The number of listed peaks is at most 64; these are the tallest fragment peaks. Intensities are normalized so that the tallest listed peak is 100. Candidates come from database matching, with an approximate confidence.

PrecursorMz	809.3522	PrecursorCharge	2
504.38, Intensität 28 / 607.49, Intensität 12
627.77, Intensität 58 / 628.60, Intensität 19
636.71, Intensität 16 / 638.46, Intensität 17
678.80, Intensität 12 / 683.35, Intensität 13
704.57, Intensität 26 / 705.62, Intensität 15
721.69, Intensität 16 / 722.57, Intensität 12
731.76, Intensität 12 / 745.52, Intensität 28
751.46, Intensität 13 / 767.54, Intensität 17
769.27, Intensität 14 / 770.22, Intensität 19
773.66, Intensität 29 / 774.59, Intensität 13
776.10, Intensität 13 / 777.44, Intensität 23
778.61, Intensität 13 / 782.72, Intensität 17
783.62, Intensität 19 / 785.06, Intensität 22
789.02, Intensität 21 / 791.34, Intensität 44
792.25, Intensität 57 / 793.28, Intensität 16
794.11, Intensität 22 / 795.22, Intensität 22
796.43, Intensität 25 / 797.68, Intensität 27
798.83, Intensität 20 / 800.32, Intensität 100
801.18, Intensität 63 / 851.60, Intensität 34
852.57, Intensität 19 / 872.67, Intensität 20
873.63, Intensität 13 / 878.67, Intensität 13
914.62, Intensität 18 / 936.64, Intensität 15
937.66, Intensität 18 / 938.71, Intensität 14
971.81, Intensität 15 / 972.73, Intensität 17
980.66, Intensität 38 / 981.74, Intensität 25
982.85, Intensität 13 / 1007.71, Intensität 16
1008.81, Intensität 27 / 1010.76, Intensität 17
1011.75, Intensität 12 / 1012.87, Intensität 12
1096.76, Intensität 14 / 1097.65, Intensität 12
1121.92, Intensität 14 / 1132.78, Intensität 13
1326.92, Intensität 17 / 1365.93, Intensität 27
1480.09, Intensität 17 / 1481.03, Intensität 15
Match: DM[+15.9949]M[+15.9949]DIEFTVQSNR
Assignment confidence: 0.80
Lower-ranked matches: something unlisted - 0.20
Peak identities: y4 = 504.38; b5 = 638.46; y6 = 704.57; y6 M+1 = 705.62; b6 = 767.54; p-H2O++ = 800.32; y7 = 851.60; y7 M+1 = 852.57; b7 = 914.62; y8 = 980.66; y8 M+1 = 981.74

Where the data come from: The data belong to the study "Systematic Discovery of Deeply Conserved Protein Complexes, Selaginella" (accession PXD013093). The sample is from Selaginella moellendorffii. Recorded for this sample: run type: fraction series; material: green tissue; extract: native protein extract, size exclusion chromatography; fraction: SEC fraction 20. The peptides result from digestion with trypsin. Recorded on Orbitrap Fusion Lumos. MS2 resolution: low (0.5 m/z tolerance).